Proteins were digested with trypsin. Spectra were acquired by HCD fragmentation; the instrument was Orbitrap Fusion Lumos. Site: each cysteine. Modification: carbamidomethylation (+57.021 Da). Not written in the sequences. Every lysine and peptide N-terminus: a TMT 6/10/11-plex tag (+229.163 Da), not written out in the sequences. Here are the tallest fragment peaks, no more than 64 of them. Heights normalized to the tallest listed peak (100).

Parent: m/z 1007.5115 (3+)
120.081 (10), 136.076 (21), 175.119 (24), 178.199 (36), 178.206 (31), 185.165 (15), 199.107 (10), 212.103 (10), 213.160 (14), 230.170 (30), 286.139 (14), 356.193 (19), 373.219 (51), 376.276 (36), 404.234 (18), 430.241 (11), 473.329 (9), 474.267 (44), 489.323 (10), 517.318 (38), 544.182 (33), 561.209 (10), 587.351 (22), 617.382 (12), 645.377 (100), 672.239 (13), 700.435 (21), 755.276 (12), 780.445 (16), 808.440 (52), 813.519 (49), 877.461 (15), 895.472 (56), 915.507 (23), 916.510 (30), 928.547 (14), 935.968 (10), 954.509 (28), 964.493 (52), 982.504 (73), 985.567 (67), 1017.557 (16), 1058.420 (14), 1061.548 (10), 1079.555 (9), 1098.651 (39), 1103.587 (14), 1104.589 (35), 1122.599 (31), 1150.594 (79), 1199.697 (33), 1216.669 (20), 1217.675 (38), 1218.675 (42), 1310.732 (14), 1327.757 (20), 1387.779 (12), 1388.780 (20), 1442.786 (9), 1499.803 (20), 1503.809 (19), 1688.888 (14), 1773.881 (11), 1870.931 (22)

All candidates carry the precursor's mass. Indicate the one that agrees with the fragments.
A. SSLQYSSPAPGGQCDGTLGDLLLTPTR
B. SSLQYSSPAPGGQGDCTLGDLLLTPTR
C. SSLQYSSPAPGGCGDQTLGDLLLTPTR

C
How many b and y ions match? 21 for A, 21 for B and 24 for C.

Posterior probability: 0.99
Identified fragments: y1 = 175.119, y3 = 373.219, y4 = 474.267, y5 = 587.351, y6 = 700.435, y7 = 813.519, y8 = 928.547, y9 = 985.567, y10 = 1098.651, y11 = 1199.697, y12 = 1327.757, y13 = 1442.786, y14 = 1499.803, y17 = 1773.881, y18 = 1870.931, y18²⁺ = 935.968, b2 = 404.234, b3 = 517.318, b4 = 645.377, b5 = 808.440, b6 = 895.472, b7 = 982.504, b8 = 1079.555, b9 = 1150.594, y3-NH3 = 356.193, y12-NH3 = 1310.732, b6-H2O = 877.461, b7-H2O = 964.493, b8-H2O = 1061.548, a3 = 489.323, a4 = 617.382, a5 = 780.445, a7 = 954.509, a9 = 1122.599, internal TP = 199.107, internal PGG = 212.103, internal LGD = 286.139, internal PGGCGD = 544.182, Imm-Y = 136.076, tag ion = 230.170